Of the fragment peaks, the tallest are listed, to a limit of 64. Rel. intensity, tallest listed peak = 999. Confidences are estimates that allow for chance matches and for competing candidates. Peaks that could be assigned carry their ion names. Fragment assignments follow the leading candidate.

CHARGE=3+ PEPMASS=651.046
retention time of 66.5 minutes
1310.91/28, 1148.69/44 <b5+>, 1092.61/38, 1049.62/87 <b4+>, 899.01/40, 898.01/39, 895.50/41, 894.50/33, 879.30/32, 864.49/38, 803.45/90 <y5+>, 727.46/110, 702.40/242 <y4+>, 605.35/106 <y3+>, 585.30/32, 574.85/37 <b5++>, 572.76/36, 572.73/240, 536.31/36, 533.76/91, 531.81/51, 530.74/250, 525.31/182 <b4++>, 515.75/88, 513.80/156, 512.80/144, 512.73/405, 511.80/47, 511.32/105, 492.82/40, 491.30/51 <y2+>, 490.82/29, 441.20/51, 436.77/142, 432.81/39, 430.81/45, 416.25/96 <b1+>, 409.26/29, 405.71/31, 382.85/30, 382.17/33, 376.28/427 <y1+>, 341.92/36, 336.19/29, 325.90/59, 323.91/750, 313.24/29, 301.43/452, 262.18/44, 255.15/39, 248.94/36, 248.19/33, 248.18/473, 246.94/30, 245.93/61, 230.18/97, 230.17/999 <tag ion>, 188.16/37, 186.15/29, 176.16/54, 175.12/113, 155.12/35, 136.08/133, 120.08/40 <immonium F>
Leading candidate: [TMT6plex]-WK[TMT6plex]FEVTPNDK[TMT6plex]
Confidence in the match: confident
Theoretical neutral mass: 1950.1183 Da; Bond coverage: 7 of 9; From protein: Diacylglycerol kinase beta (Dgkb, Q6NS52); Protein positions: 560-569; Measured neutral mass: 1950.116 Da; Stretches of unproven order: K2-E4

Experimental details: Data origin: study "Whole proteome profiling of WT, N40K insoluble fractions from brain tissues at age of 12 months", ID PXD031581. The biological material was derived from Mus musculus. The sample: run type: fraction series; material: hippocampus; time: 12 months of age; extract: RIPA-insoluble fraction (8 M urea, 2% SDS); tmt mix: wild type and N40K transgenic; fraction: 30. The sample was digested using trypsin. MS instrument: Q Exactive HF | fragmentation: HCD.